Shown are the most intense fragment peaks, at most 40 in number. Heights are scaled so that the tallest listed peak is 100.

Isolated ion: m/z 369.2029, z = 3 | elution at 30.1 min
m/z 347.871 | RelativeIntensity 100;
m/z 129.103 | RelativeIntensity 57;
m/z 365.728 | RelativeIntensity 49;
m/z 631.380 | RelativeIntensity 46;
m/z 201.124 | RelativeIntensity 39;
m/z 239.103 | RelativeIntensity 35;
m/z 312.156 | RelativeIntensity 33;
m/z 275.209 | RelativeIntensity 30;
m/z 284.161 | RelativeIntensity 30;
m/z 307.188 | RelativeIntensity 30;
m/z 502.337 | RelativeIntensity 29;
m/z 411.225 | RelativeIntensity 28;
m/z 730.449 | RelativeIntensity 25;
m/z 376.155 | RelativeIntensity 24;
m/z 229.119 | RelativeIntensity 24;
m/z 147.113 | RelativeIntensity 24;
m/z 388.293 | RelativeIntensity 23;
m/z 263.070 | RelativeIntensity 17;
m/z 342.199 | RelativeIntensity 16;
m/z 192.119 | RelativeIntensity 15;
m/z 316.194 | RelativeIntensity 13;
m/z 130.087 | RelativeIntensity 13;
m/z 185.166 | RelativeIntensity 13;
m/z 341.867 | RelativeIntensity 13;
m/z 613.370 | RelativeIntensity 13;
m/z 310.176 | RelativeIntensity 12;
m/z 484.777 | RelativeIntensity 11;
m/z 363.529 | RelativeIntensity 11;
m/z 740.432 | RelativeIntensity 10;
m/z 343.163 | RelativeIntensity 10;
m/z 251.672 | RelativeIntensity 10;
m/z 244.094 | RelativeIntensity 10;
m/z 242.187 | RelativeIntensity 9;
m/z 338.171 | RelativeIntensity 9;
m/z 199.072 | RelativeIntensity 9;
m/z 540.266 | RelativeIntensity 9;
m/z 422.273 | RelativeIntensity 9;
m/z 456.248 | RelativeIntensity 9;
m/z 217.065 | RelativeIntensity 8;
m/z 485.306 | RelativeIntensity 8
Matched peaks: {"147.113": "y1", "275.209": "y2", "388.293": "y3", "502.337": "y4", "251.672": "y4²⁺", "631.380": "y5", "316.194": "y5²⁺", "730.449": "y6", "365.728": "y6²⁺", "422.273": "y7²⁺", "263.070": "b2", "376.155": "b3", "129.103": "y1-H2O", "130.087": "y1-NH3", "485.306": "y4-NH3", "613.370": "y5-H2O", "307.188": "y5-H2O²⁺", "199.072": "b2-CH4SO", "312.156": "b3-CH4SO", "411.225": "b4-CH4SO", "540.266": "b5-CH4SO", "347.871": "p-CH4SO³⁺", "363.529": "p-NH3³⁺", "201.124": "internal-DL-CO", "229.119": "internal-DL", "242.187": "internal-IK", "244.094": "internal-EN", "343.163": "internal-VEN", "456.248": "internal-LVEN"}
Proposed peptide: M(ox)DLVENIKK, 99%
Modifications: oxidation on M1; Calculated mass: 1104.5849 Da; Mass error: +1.8 ppm; Cleavages seen: 7 of 8; From protein: Putative protein PLEKHA9 (PLEKHA8P1, O95397); Position in protein: 243-251; Species: Homo sapiens; Neutral mass: 1104.587 Da

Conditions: Derived from Homo sapiens. Enzymatic digestion was performed using trypsin. Fragmentation type: HCD.